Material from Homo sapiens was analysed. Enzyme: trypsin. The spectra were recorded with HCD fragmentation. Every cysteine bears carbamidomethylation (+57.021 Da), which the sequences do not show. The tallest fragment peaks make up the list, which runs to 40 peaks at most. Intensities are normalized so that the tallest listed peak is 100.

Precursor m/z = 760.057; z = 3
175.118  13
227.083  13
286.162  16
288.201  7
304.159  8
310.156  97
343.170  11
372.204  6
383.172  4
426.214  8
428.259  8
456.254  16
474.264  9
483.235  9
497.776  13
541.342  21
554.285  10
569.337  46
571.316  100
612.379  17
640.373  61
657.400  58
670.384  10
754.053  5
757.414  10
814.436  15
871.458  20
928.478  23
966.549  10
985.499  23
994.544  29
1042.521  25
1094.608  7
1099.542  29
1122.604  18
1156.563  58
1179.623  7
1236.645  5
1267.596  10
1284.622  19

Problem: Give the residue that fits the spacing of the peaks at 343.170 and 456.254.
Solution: It works out to 113.084, which fits leucine or isoleucine (L/I) (residue mass 113.084).

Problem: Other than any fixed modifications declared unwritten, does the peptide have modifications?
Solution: Yes, the peptide has biotinylation on K7.

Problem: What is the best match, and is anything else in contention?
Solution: RGEIIAK[+226.0776]QGGGGGGGSVPGIER - probable

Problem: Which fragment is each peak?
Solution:
175.118 → y1
304.159 → y2
474.264 → y4
571.316 → y5
286.162 → y5²⁺
670.384 → y6
757.414 → y7
814.436 → y8
871.458 → y9
928.478 → y10
985.499 → y11
1042.521 → y12
1099.542 → y13
1156.563 → y14
1284.622 → y15
343.170 → b3
456.254 → b4
569.337 → b5
640.373 → b6
994.544 → b7
497.776 → b7²⁺
1122.604 → b8
1179.623 → b9
1236.645 → b10
554.285 → y5-NH3
1267.596 → y15-NH3
428.259 → a4
541.342 → a5
612.379 → a6
966.549 → a7
1094.608 → a8
754.053 → precursor-H2O³⁺
426.214 → internal AK[+226.0776]
483.235 → internal K[+226.0776]Q

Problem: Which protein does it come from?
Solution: Heterogeneous nuclear ribonucleoprotein M (HNRNPM, P52272), residues 382 to 403.